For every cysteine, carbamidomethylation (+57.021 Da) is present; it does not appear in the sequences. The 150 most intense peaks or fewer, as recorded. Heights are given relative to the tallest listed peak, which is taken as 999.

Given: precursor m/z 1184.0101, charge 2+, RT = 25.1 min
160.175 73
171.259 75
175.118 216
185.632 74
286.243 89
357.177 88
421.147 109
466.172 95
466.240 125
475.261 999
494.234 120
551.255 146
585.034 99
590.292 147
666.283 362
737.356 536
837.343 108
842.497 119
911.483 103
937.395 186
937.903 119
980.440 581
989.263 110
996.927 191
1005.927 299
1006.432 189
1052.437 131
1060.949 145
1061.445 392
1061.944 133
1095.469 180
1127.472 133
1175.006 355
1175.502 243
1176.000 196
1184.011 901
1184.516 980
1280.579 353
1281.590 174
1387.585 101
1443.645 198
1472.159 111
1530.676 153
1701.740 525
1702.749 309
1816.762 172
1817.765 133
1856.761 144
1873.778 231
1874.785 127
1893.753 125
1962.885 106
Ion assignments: 175.118 = y1; 357.177 = b3; 466.240 = a4; 475.261 = y5; 494.234 = b4; 551.255 = b5; 590.292 = y6; 666.283 = b6; 737.356 = y7; 837.343 = b8; 937.395 = y18 2+; 937.903 = y18 2+ iso1; 980.440 = y9; 996.927 = y19-H2O 2+; 1005.927 = y19 2+; 1006.432 = y19 2+ iso1; 1060.949 = y20-H2O 2+; 1061.445 = y20-NH3 2+; 1061.944 = y20-NH3 2+ iso1; 1095.469 = y10; 1127.472 = y21 2+; 1175.006 = p-H2O 2+; 1175.502 = p-H2O 2+ iso1; 1176.000 = p-H2O 2+ iso2; 1184.011 = p 2+; 1184.516 = p 2+ iso1; 1280.579 = y12; 1281.590 = y12 iso1; 1387.585 = b13; 1443.645 = y13; 1530.676 = y14; 1701.740 = y16; 1702.749 = y16 iso1; 1816.762 = y17; 1817.765 = y17 iso1; 1856.761 = y18-NH3; 1873.778 = y18; 1874.785 = y18 iso1
Proposed peptide: LDQHGN[Deamidated]GNSYGKDQDFDGGSVR
Certainty: near certain
Other contenders: none found
Formula: C97H143N31O39
Intensity explained: 88%
Protein: TonB-dependent receptor (Fjoh_2466, A5FH32)

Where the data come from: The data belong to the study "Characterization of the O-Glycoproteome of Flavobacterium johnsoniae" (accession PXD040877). Material from Flavobacterium johnsoniae UW101 was analysed. Conditions of this sample: strain: UW101; extract: SDS-PAGE gel bands, trypsin digest. Protease for the digest: trypsin. Which instrument? Orbitrap Fusion Lumos.